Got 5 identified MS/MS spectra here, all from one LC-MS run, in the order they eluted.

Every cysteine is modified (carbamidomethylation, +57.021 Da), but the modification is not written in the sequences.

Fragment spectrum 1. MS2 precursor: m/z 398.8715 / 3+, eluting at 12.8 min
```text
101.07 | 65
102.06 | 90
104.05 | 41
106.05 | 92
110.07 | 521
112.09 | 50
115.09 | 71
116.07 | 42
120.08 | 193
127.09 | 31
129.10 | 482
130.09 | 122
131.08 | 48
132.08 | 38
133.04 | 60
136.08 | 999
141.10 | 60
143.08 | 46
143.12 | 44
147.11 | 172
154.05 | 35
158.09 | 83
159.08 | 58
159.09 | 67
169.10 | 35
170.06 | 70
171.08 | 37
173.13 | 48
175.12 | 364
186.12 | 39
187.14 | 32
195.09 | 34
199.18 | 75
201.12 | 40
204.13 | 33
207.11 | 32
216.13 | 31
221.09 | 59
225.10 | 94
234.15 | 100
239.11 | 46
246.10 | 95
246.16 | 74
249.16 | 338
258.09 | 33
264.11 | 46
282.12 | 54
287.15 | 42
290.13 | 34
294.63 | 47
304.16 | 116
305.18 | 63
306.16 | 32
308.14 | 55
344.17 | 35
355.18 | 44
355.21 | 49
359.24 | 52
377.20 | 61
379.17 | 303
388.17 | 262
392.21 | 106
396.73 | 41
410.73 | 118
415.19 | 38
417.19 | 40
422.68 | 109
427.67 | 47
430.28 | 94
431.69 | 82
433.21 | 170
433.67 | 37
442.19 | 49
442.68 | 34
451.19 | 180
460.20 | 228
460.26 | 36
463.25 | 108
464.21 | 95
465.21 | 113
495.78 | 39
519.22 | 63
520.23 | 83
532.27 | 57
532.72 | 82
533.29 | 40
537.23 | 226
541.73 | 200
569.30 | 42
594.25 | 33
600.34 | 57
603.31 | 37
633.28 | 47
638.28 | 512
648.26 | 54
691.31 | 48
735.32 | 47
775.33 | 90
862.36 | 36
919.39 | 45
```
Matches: {"KLCESM(+15.99)AIAR": 0.90}
Molecular formula: C48H87N15O16S2
Bonds covered: 4 of 9
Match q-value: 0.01
From protein: Uncharacterized protein LOC116290139 (LOC116290139, A0A6P8H980)
Ions assigned:
| m/z | ion |
|---|---|
| 102.06 | immonium E |
| 104.05 | immonium M |
| 112.09 | immonium R-NH3 |
| 133.04 | immonium C(cam) |
| 158.09 | y1-NH3 |
| 175.12 | y1 |
| 246.16 | y2 |
| 359.24 | y3 |
| 430.28 | y4 |

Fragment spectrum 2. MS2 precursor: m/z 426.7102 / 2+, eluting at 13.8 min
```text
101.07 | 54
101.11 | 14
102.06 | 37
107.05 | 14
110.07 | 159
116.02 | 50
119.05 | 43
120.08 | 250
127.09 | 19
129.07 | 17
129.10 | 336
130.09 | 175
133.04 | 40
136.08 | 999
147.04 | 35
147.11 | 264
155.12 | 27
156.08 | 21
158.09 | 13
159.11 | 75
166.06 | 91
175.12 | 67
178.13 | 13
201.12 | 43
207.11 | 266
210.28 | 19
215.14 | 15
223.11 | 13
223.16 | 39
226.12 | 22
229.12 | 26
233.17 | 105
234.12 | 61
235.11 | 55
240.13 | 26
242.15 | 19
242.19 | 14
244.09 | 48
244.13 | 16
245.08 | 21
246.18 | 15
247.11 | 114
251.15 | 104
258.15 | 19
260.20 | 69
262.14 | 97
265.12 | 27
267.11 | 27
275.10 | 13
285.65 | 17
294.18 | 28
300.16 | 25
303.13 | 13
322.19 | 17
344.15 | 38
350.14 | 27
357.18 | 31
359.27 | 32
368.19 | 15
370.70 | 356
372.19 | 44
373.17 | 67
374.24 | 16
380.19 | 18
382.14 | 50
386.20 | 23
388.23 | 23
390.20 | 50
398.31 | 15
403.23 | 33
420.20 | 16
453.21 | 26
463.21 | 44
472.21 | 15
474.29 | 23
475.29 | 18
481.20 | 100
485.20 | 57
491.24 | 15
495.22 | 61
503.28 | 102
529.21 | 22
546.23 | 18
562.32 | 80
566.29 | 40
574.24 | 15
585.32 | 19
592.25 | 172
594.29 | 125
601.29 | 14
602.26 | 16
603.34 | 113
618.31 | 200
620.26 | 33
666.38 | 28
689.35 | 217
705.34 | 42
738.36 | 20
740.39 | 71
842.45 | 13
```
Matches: {"YADLQDK": 0.99}
Molecular formula: C37H57N9O14
Bonds covered: 6 of 6
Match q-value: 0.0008
From protein: Nesprin-1-like (LOC116308019, A0A6P8J3K3)
Ions assigned:
| m/z | ion |
|---|---|
| 101.07 | immonium Q |
| 101.11 | immonium K |
| 129.10 | y1-H2O |
| 130.09 | y1-NH3 |
| 136.08 | immonium Y |
| 147.11 | y1 |
| 207.11 | a2 |
| 235.11 | b2 |
| 244.13 | y2-H2O |
| 262.14 | y2 |
| 300.16 | int(ADL) |
| 350.14 | b3 |
| 357.18 | int(DLQ) |
| 372.19 | y3-H2O |
| 373.17 | y3-NH3 |
| 390.20 | y3 |
| 472.21 | int(DLQD) |
| 503.28 | y4 |
| 601.29 | y5-NH3 |
| 618.31 | y5 |
| 689.35 | y6 |
Probably co-isolated: IHEDVLK [z=2] - b2 251.15, y2 260.20, y3 359.27, b3 380.19, y4 474.29, b4 495.22, b5 594.29, y5 603.34, y6 740.39

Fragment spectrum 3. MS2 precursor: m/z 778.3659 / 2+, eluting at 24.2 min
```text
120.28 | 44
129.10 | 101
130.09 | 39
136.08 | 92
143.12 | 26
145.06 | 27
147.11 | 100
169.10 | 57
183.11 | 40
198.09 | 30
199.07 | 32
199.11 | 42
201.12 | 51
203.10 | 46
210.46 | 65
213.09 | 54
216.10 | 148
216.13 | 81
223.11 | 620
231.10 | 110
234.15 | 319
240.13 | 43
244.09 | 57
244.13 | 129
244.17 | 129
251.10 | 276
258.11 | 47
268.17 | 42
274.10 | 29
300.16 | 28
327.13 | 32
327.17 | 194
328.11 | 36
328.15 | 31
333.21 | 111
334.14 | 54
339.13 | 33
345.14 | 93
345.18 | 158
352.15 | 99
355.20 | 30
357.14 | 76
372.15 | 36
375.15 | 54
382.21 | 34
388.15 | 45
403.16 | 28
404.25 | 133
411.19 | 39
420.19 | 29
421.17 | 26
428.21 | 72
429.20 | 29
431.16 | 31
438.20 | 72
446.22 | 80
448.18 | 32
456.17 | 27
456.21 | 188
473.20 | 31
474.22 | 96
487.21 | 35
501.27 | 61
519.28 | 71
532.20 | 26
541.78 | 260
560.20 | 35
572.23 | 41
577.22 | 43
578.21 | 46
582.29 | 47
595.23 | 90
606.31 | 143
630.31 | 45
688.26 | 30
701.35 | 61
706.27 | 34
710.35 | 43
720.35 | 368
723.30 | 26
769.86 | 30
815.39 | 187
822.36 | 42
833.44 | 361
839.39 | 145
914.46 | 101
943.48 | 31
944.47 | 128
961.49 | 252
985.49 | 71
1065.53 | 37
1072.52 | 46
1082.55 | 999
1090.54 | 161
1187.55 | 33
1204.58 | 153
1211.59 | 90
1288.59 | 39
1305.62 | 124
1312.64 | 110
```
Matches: {"SYTNEQLNSDAVSK": 0.99}
Molecular formula: C64H102N18O27
Bonds covered: 12 of 13
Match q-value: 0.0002
From protein: peptidylprolyl isomerase (LOC116303842, A0A6P8ISL5)
Ions assigned:
| m/z | ion |
|---|---|
| 129.10 | y1-H2O |
| 130.09 | y1-NH3 |
| 136.08 | immonium Y |
| 147.11 | y1 |
| 198.09 | int(TN-H2O) |
| 216.10 | int(TN) |
| 216.13 | y2-H2O |
| 223.11 | a2 |
| 234.15 | y2 |
| 244.09 | int(NE) |
| 251.10 | b2 |
| 258.11 | int(EQ) |
| 274.10 | int(SDA) |
| 327.13 | int(TNE-H2O) |
| 333.21 | y3 |
| 334.14 | b3-H2O |
| 345.14 | int(TNE) |
| 352.15 | b3 |
| 372.15 | int(NEQ) |
| 388.15 | int(NSDA) |
| 404.25 | y4 |
| 448.18 | b4-H2O |
| 473.20 | int(TNEQ) |
| 501.27 | y5-H2O |
| 519.28 | y5 |
| 577.22 | b5-H2O |
| 578.21 | b5-NH3 |
| 595.23 | b5 |
| 606.31 | y6 |
| 706.27 | b6-NH3 |
| 720.35 | y7 |
| 723.30 | b6 |
| 769.86 | parent-NH3++ |
| 833.44 | y8 |
| 943.48 | y9-H2O |
| 944.47 | y9-NH3 |
| 961.49 | y9 |
| 1072.52 | y10-H2O |
| 1090.54 | y10 |
| 1187.55 | y11-NH3 |
| 1204.58 | y11 |
| 1288.59 | y12-NH3 |
| 1305.62 | y12 |
Probably co-isolated: SGVTEPAVNAEQEPK [z=2] - b2 145.06, b3 244.13, y2 244.17, b4 345.18, b5 474.22, y5 630.31, y6 701.35, y7 815.39, y8 914.46, y9 985.49, y10 1082.55, y11 1211.59, y12 1312.64

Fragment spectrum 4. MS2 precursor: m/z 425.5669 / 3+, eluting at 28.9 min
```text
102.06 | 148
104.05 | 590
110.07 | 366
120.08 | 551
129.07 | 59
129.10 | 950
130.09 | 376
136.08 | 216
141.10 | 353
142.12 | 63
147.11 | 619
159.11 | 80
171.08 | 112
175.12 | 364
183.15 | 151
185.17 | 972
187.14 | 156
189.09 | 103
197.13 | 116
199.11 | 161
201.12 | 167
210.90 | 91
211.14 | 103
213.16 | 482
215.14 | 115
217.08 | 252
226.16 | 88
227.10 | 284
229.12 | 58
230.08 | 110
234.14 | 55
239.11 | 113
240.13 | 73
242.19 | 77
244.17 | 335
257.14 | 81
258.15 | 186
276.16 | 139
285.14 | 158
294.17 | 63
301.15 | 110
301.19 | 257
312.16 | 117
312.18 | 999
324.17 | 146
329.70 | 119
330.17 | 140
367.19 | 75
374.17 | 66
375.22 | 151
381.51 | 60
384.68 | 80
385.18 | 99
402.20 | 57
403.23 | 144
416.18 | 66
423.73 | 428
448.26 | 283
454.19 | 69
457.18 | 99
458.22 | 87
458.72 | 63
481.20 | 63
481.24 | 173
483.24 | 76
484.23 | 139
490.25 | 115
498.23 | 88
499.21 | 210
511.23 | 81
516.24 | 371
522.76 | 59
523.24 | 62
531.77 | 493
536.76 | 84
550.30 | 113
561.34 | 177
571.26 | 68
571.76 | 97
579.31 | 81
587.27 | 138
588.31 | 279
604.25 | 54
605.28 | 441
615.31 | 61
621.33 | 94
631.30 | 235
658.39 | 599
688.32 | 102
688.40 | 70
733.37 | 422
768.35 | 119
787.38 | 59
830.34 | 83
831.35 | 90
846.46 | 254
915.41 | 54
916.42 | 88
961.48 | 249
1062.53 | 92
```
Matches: {"VLTDLKDDVEK": 0.99}
Molecular formula: C55H95N13O21
Bonds covered: 10 of 10
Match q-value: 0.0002
From protein: Nesprin-1-like (LOC116308019, A0A6P8J3K3)
Ions assigned:
| m/z | ion |
|---|---|
| 102.06 | immonium E |
| 129.10 | y1-H2O |
| 130.09 | y1-NH3 |
| 147.11 | y1 |
| 185.17 | a2 |
| 213.16 | b2 |
| 258.15 | y2-H2O |
| 276.16 | y2 |
| 312.16 | int(LTD-H2O) |
| 330.17 | int(LTD) |
| 367.19 | y6++ |
| 375.22 | y3 |
| 423.73 | y7++ |
| 458.22 | int(KDDV) |
| 481.24 | y8++ |
| 490.25 | y4 |
| 522.76 | y9-H2O++ |
| 531.77 | y9++ |
| 579.31 | y10-H2O++ |
| 587.27 | y5-H2O |
| 588.31 | y10++ |
| 605.28 | y5 |
| 733.37 | y6 |
| 846.46 | y7 |
| 961.48 | y8 |
| 1062.53 | y9 |

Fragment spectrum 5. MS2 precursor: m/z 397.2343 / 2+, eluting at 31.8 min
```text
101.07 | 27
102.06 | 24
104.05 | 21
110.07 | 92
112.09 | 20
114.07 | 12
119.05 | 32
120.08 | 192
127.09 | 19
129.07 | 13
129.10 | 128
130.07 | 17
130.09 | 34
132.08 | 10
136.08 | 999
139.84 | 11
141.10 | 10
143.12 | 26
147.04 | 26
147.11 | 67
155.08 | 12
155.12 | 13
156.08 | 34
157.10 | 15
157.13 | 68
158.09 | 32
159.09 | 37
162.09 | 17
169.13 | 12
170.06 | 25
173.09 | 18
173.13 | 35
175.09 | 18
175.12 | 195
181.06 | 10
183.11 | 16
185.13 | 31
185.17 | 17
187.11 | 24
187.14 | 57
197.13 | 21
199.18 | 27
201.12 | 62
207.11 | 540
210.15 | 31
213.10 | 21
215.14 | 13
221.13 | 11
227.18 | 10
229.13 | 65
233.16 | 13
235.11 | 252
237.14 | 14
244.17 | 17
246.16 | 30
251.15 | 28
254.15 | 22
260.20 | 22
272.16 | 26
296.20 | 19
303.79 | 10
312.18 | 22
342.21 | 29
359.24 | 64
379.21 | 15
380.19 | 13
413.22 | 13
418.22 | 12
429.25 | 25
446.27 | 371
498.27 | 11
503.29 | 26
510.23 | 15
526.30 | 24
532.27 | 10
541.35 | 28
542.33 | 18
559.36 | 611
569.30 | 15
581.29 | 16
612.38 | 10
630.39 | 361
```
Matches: {"YALSLAR": 0.99}
Molecular formula: C36H60N10O10
Bonds covered: 6 of 6
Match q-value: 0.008
From protein: Fimbrin (LOC116306387, A0A6P8J2J9)
Ions assigned:
| m/z | ion |
|---|---|
| 112.09 | immonium R-NH3 |
| 136.08 | immonium Y |
| 157.13 | int(AL-CO) |
| 158.09 | y1-NH3 |
| 173.13 | int(LS-CO) |
| 175.12 | y1 |
| 183.11 | int(LS-H2O) |
| 185.13 | int(AL) |
| 201.12 | int(LS) |
| 207.11 | a2 |
| 229.13 | y2-NH3 |
| 235.11 | b2 |
| 246.16 | y2 |
| 254.15 | int(ALS-H2O) |
| 272.16 | int(ALS) |
| 342.21 | y3-NH3 |
| 359.24 | y3 |
| 429.25 | y4-NH3 |
| 446.27 | y4 |
| 541.35 | y5-H2O |
| 542.33 | y5-NH3 |
| 559.36 | y5 |
| 612.38 | y6-H2O |
| 630.39 | y6 |

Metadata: Species of origin: Actinia fragacea. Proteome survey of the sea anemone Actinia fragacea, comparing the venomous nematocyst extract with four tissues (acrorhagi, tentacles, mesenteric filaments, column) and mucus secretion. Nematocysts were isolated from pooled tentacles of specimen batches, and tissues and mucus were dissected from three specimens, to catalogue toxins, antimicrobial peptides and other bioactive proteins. The proteins had been digested by trypsin. Spectra from Q Exactive HF, fragmentation method HCD.